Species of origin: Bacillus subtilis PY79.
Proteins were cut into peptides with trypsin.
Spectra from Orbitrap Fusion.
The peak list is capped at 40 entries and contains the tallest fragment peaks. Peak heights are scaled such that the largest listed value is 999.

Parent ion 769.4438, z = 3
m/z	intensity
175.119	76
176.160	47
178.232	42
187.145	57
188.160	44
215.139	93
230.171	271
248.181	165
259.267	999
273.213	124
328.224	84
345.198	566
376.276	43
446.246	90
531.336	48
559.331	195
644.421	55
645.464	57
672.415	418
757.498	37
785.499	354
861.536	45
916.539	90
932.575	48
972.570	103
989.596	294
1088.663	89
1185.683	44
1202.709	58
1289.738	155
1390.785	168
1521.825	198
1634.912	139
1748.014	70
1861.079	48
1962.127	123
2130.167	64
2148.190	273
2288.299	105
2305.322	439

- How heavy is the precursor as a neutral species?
  Evaluating 3 × (m/z − 1.00728) gives 2305.310 Da.

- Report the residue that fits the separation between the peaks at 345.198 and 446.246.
  The gap comes to 101.048. The residue that fits is threonine (T), residue mass 101.048.

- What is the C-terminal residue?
  R = arginine.

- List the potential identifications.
  (+229.16)-N(+0.98)TILIMTSNVGASELK(+229.16)R (very strong, 99%)

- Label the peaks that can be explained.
  345.198 -> b_1; 672.415 -> b_4; 785.499 -> b_5; 989.596 -> y_7; 230.171 -> whole tag; 1521.825 -> y_12; 559.331 -> b_3; 1390.785 -> y_11; 1289.738 -> y_10; 1634.912 -> y_13; 1962.127 -> y_16; 972.570 -> y_7-NH3; 215.139 -> int TI; 446.246 -> b_2; 916.539 -> b_6; 1088.663 -> y_8; 328.224 -> int TIL; 175.119 -> y_1; 1202.709 -> y_9; 645.464 -> y_3; 187.145 -> int TI-CO; 644.421 -> a_4; 531.336 -> a_3; 1861.079 -> y_15; 932.575 -> y_6; 861.536 -> y_5; 1185.683 -> y_9-NH3; 757.498 -> a_5

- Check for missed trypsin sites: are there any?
  The peptide has 1, after K16.